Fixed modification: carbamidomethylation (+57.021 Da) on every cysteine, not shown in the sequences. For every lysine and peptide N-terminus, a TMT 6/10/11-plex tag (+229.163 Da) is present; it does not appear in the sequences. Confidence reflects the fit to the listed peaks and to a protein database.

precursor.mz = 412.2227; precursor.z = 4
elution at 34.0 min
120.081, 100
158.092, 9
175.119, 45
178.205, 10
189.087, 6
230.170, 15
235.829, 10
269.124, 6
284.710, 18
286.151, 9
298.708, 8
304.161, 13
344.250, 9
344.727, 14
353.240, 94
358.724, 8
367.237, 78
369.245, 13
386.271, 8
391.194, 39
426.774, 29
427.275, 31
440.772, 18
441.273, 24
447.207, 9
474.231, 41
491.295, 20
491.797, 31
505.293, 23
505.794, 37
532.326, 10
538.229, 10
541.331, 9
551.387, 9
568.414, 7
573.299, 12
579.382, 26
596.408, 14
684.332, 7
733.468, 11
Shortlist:
1. RPLHFEVM(+15.99)SER: 0.99
Modified residues: oxidation on M8; Calculated mass: 1644.8609 Da; Share of listed intensity explained: 56%; Bond coverage: 9 of 10; Source protein: 5-aminolevulinate synthase, non-specific, mitochondrial (Alas1, Q8VC19); Protein's organism: Mus musculus; Measured neutral mass: 1644.862 Da
Labelled peaks: 120.081 = immonium F; 158.092 = y1-NH3; 175.119 = y1; 230.170 = intact tag; 286.151 = y2-H2O; 298.708 = b3++; 304.161 = y2; 358.724 = b4-NH3++; 367.237 = b4++; 386.271 = b1; 391.194 = y3; 440.772 = b5++; 474.231 = y4-CH4SO; 505.293 = b6++; 538.229 = y4; 568.414 = a3; 573.299 = y5-CH4SO; 579.382 = b3-NH3; 596.408 = b3; 733.468 = b4

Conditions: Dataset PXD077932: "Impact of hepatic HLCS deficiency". Organism: Mus musculus. Experimental condition: run type: fraction series; material: liver; genotype: Hlcs floxed; time: 24 h fasted; tmt mix: eGFP-injected control and iCre-injected Hlcs liver knockout; fraction: 13. Cleavage enzyme: trypsin. Acquired on Orbitrap Fusion Lumos with HCD.